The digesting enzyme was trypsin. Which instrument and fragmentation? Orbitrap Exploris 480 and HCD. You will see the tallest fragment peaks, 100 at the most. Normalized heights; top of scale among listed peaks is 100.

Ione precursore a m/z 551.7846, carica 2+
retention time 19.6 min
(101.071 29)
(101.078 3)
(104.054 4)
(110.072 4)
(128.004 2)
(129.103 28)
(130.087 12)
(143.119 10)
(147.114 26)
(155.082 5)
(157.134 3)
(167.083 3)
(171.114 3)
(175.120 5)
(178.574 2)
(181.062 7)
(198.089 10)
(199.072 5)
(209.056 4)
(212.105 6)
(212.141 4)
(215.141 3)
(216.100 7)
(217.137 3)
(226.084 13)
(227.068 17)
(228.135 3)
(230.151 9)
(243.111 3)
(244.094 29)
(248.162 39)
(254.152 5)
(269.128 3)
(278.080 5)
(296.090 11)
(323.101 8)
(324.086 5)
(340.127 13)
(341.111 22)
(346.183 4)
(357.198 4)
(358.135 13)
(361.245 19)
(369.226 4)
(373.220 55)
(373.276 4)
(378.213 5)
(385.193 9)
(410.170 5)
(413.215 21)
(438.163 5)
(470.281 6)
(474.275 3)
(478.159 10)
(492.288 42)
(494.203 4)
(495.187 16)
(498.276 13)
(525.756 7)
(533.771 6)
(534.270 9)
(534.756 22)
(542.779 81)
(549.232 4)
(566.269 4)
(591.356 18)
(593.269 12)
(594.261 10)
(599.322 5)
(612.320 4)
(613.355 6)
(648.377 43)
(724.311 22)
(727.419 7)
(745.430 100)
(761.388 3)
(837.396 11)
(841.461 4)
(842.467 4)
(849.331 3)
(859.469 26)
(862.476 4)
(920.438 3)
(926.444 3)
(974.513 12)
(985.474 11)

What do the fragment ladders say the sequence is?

Precursor m/z 551.7846 at 2+ works out to 1101.555 Da neutral mass.

y ladder from the C-terminus, baseline water + proton = 19.018:
y1 147.114: +128.096 = K
y2 248.162: +101.048 = T
y3 361.245: +113.083 = L/I
y4 492.288: +131.043 = M
y5 591.356: +99.068 = V
y6 648.377: +57.021 = G
y7 745.430: +97.053 = P
y8 859.469: +114.039 = N
MH+ minus the last y ion: 243.09 = a gap consistent with D + Q, or E + N, or G + W

Stepping through the b ions from the N-terminus, beginning from a proton (1.007):
b2 244.094: +243.087 = a gap consistent with D + Q, or E + N, or G + W
b3 358.135: +114.041 = N

Sequence with mass gaps: {243.087}NPGVMLTK. L stands for leucine or isoleucine, which have the same mass.

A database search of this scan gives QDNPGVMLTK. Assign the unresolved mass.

- QD: calculated 243.086, observed 243.087
Calculated mass 1101.549 Da; observed 1101.555 Da.

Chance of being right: 99%
Assigned peaks: 101.071 = a1 | 104.054 = imm(M) | 129.103 = y1-H2O | 130.087 = y1-NH3 | 147.114 = y1 | 155.082 = PG internal | 212.105 = NP internal | 215.141 = LT internal | 216.100 = a2 | 226.084 = b2-H2O | 227.068 = b2-NH3 | 230.151 = y2-H2O | 244.094 = b2 | 248.162 = y2 | 254.152 = PGV internal | 269.128 = NPG internal | 340.127 = b3-H2O | 341.111 = b3-NH3 | 346.183 = MLT internal | 358.135 = b3 | 361.245 = y3 | 373.220 = y7²⁺ | 385.193 = PGVM internal | 438.163 = b4-NH3 | 474.275 = y4-H2O | 492.288 = y4 | 494.203 = b5-H2O | 495.187 = b5-NH3 | 498.276 = PGVML internal | 542.779 = prec-H2O²⁺ | 591.356 = y5 | 593.269 = b6-H2O | 599.322 = PGVMLT internal | 648.377 = y6 | 724.311 = b7-H2O | 727.419 = y7-H2O | 745.430 = y7 | 837.396 = b8-H2O | 841.461 = y8-H2O | 842.467 = y8-H2O isotope | 859.469 = y8